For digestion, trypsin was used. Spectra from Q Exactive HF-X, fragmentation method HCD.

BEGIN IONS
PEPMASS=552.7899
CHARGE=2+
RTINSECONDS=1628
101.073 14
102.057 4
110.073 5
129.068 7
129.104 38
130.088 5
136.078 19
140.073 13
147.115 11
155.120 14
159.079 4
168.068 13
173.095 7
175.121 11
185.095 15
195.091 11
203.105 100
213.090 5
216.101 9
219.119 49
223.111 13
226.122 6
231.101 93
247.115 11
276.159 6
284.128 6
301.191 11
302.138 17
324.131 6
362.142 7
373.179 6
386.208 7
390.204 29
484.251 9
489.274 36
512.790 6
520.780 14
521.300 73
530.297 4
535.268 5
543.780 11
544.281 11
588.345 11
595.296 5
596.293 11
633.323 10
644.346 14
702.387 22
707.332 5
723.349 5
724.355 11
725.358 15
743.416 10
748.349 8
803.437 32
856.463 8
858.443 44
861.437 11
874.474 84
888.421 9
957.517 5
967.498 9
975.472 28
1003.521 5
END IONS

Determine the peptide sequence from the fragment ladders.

The precursor ion (m/z 552.7899, charge 2+) has a neutral mass of 1103.565 Da.

y ladder, starting at 19.018 for water plus a proton, read from the C-terminus:
y1 147.115: +128.097 = K
y2 276.159: +129.044 = E
y3 390.204: +114.045 = N
y4 489.274: +99.070 = V
y5 588.345: +99.071 = V
y6 702.387: +114.042 = N
y7 803.437: +101.050 = T
y8 874.474: +71.037 = A
y9 1003.521: +129.047 = E
Last y ion to whole peptide (MH+): 101.05 = T

b series read N-terminus first; origin at a proton (1.007):
b2 231.101: +230.094 = a mass that would fit E + T, or M + V
b3 302.138: +71.037 = A

TEATNVVNEK, calculated mass 1103.546 Da, is the peptide that was matched.

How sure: 0.99
Ions assigned:
102.06	E immonium
129.10	y1-18
130.09	y1-17
147.12	y1
173.10	internal AT
203.11	a2
213.09	b2-18
216.10	internal TN
231.10	b2
276.16	y2
284.13	b3-18
302.14	b3
373.18	y3-17
386.21	internal ATNV
390.20	y3
489.27	y4
543.78	prec-18(2+)
544.28	prec-18(2+) 13C
588.35	y5
702.39	y6
803.44	y7
856.46	y8-18
874.47	y8
1003.52	y9
Probable second peptide in the scan: M(+15.99)VDVNTQGPK, 2+, precursor 552.78. Ions: b2 247.12, y3 301.19, b3 362.14, y5 530.30, y6 644.35, y7 743.42, y8 858.44, y9 957.52